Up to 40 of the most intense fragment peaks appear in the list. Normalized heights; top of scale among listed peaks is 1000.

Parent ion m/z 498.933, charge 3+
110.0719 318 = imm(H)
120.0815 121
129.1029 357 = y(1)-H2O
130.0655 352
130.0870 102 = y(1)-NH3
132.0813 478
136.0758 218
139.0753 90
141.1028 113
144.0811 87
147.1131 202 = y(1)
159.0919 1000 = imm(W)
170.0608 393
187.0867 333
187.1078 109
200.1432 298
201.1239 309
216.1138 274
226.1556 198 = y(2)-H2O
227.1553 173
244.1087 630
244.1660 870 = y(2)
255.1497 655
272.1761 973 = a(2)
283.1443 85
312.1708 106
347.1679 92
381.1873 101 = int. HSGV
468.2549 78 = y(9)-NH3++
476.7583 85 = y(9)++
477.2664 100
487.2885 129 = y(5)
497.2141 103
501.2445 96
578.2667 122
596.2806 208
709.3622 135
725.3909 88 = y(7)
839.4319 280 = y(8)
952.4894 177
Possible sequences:
* WIGWINTHSGVPK, probability 99%
Calculated mass: 1493.7779 Da
Share of listed intensity explained: 45%
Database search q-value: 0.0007
Measured neutral mass: 1493.777 Da

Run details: Proteolysis: trypsin. Which instrument and fragmentation? Q Exactive HF and HCD.